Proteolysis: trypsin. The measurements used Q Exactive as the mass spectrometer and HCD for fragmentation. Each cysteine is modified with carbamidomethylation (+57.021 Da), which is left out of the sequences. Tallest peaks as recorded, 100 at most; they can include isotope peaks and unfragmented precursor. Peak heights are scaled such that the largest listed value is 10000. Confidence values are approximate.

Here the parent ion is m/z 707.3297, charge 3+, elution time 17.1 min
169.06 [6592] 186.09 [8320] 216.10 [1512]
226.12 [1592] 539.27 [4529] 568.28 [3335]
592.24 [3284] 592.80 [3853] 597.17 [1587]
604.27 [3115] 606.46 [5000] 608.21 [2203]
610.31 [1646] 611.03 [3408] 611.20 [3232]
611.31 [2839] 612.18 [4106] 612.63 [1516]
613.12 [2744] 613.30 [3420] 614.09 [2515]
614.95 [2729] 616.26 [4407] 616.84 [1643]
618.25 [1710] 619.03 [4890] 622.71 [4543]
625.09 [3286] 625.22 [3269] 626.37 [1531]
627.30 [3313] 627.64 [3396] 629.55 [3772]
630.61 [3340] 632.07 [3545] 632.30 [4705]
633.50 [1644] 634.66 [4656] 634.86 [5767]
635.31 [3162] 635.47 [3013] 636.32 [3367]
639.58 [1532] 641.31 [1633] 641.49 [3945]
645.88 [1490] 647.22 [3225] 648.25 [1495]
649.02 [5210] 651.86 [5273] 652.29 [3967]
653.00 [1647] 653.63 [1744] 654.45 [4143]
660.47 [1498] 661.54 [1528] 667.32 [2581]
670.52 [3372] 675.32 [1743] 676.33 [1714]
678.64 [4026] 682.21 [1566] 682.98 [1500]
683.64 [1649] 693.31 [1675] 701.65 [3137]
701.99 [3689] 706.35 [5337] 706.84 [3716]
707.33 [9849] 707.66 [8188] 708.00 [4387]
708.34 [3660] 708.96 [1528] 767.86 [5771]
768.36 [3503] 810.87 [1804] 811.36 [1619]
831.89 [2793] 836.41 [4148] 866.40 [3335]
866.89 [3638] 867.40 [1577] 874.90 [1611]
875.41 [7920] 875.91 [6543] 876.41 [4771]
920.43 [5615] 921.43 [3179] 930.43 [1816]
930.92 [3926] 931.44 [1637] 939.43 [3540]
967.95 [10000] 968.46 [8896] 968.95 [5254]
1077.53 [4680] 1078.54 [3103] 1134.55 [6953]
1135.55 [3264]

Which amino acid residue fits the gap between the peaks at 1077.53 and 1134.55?
Observed difference: 57.02. Matching residue: glycine (G). Residue mass: 57.02.

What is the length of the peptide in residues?
The peptide has 21 residues.

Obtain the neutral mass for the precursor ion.
M = (m/z − 1.00728) × 3 = 2118.967 Da.

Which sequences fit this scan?
GQGQSQGQSQGPGSGDTYRPK, 0.99

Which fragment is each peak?
169.06 [b2-NH3] | 186.09 [b2] | 539.27 [y10 2+] | 675.32 [y13 2+] | 701.65 [p-NH3 3+] | 701.99 [p-NH3 3+ 13C] | 707.33 [p 3+] | 707.66 [p 3+ 13C] | 708.00 [p 3+ 13C2] | 708.34 [p 3+ 13C3] | 767.86 [y15 2+] | 768.36 [y15 2+ 13C] | 831.89 [y16 2+] | 836.41 [y7] | 866.40 [y17-H2O 2+] | 866.89 [y17-H2O 2+ 13C] | 867.40 [y17-H2O 2+ 13C2] | 875.41 [y17 2+] | 875.91 [y17 2+ 13C] | 876.41 [y17 2+ 13C2] | 930.43 [y18-H2O 2+] | 930.92 [y18-NH3 2+] | 939.43 [y18 2+] | 967.95 [y19 2+] | 968.46 [y19 2+ 13C] | 968.95 [y19 2+ 13C2] | 1077.53 [y10] | 1078.54 [y10 13C] | 1134.55 [y11] | 1135.55 [y11 13C]

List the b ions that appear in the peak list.
b2.

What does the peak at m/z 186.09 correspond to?
mz=186.09; ion=b2; description=the first 2 residues (GQ), charge 1+